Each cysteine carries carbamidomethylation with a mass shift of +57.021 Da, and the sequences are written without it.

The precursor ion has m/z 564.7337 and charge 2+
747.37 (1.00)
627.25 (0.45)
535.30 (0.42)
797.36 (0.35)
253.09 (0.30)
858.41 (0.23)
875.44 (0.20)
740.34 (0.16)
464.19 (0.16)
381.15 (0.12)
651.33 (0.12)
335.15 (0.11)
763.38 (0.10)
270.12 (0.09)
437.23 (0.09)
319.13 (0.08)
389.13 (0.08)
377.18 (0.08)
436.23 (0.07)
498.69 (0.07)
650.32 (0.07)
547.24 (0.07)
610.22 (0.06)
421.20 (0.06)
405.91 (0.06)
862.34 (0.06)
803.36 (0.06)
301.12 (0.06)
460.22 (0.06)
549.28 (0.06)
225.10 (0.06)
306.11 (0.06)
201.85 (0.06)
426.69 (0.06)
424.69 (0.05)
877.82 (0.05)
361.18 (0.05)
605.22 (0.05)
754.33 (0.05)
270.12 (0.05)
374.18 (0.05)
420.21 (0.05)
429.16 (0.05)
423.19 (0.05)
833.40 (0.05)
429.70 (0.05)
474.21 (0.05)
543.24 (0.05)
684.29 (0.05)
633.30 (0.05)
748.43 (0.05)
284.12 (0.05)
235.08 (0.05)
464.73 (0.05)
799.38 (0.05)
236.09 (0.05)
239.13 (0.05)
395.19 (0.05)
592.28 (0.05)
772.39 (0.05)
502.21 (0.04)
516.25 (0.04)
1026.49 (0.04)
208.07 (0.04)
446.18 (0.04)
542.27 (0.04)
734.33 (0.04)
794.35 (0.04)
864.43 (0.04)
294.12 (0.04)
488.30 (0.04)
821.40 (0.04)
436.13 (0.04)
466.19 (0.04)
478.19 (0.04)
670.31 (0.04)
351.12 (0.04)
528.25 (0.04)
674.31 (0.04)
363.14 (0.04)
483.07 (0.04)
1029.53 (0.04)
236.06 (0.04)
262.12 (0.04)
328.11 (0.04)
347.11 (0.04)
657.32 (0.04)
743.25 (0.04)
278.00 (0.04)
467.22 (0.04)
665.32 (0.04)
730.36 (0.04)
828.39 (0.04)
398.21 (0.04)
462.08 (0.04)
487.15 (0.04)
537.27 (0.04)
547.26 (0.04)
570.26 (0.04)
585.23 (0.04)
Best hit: SDEGLYECR [firm, 99%]
PTMs: only the fixed ones; Elemental formula: C45H69N13O19S; Calculated monoisotopic mass: 1127.4553 Da; Precursor error: -2.2 ppm; Observed mass: 1127.453 Da
Fragment matches:
335.15: y2+
389.13: b4+
446.18: y3-H2O+
464.19: y3+
474.21: a5+
502.21: b5+
610.22: y4-NH3+
627.25: y4+
740.34: y5+
797.36: y6+
Probable second peptide in the scan: DHQPDVFNR [z=2] - b2+ 253.09, b3+ 381.15, y3+ 436.23, y4+ 535.30, y5+ 650.32, y6+ 747.37, y7+ 875.44

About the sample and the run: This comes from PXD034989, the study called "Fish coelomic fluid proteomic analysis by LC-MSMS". The peptides result from digestion with trypsin. The experiment used timsTOF Pro as its mass spectrometer.